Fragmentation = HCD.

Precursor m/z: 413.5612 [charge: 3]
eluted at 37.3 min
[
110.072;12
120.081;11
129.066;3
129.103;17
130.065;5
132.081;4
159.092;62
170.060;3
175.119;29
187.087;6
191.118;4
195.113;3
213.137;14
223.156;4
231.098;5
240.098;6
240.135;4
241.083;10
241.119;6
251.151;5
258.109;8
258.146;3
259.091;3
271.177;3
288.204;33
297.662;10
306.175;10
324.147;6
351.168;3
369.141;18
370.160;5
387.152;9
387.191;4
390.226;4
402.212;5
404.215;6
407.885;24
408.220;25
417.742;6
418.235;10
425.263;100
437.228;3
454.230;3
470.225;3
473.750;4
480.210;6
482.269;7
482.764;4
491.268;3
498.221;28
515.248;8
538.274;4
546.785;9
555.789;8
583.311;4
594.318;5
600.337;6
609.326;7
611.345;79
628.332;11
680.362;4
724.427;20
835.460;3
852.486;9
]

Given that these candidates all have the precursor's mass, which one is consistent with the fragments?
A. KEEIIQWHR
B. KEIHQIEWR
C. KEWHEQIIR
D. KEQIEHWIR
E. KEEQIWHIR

Selected: E, KEEQIWHIR.

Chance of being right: 99%
Fragment annotation:
imm. H 110.072
imm. W 159.092
y_1 175.119
y_3^2 213.137
internal-HI-CO 223.156
internal-EE-CO 231.098
internal-EQ-H2O 240.098
b_2-H2O 240.135
internal-EE-H2O 241.083
b_2-NH3 241.119
internal-HI 251.151
internal-EQ 258.109
b_2 258.146
internal-EE 259.091
y_2-NH3 271.177
y_2 288.204
y_4-NH3^2 297.662
y_4^2 306.175
internal-WH 324.147
internal-EEQ-H2O 369.141
b_3-NH3 370.160
internal-EEQ 387.152
b_3 387.191
p-NH3^3 407.885
p-NH3^3+i 408.220
y_6-NH3^2 418.235
y_3 425.263
internal-IWH 437.228
y_7^2 491.268
b_4-NH3 498.221
b_4 515.248
y_8-H2O^2 546.785
y_8^2 555.789
y_4-NH3 594.318
a_5 600.337
y_4 611.345
b_5 628.332
y_5 724.427
y_6-NH3 835.460
y_6 852.486